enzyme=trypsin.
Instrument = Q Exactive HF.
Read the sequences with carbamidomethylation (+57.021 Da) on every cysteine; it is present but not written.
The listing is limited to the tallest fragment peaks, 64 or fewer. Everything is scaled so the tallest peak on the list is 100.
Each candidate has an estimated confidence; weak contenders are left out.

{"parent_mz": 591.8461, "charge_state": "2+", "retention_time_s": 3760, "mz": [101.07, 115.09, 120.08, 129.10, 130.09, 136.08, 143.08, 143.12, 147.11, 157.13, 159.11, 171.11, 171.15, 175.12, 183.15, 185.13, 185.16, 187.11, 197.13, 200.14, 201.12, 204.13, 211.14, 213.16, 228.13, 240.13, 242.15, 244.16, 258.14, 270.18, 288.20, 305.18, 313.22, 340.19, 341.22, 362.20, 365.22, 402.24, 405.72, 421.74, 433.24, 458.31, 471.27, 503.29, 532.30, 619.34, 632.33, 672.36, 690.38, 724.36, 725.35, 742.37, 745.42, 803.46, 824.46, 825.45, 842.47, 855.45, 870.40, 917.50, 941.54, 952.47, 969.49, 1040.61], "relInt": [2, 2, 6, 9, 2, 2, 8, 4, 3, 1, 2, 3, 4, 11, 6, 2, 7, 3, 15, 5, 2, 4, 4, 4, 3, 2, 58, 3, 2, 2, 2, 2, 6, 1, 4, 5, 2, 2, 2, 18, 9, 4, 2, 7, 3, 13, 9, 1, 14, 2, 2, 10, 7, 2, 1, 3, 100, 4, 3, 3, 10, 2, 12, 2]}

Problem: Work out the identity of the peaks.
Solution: [(175.12, "y1 +R"), (402.24, "y4 +AGV"), (503.29, "y5 +T"), (632.33, "y6 +E"), (745.42, "y7 +L"), (842.47, "y8 +P"), (421.74, "y8²⁺"), (941.54, "y9 +V"), (471.27, "y9²⁺"), (1040.61, "y10 +V"), (143.08, "b2 +AA"), (242.15, "b3 +V"), (341.22, "b4 +V"), (824.46, "y8-H2O"), (825.45, "y8-NH3"), (115.09, "a2"), (313.22, "a4"), (143.12, "internal AV-CO"), (171.11, "internal AV"), (183.15, "internal PL-CO"), (197.13, "internal VP"), (211.14, "internal PL"), (228.13, "internal AGV"), (270.18, "internal AVV"), (340.19, "internal PLE")]

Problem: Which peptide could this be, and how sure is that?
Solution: AAVVPLETAGVR (very strong, 99%)

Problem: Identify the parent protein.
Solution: Collagen alpha-4(VI) chain (Col6a4, A0A2B4S7W0), residues 3873 to 3884.

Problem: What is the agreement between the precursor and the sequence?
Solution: Taking 591.8457 as the calculated m/z, the error equals +0.7 ppm.

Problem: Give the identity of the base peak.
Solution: The peak at m/z 842.47 comes from y8, that is, the last 8 residues (PLETAGVR), charge 1+.

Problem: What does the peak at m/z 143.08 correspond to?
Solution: m/z 143.08 is identified as b2, representing the first 2 residues (AA), charge 1+.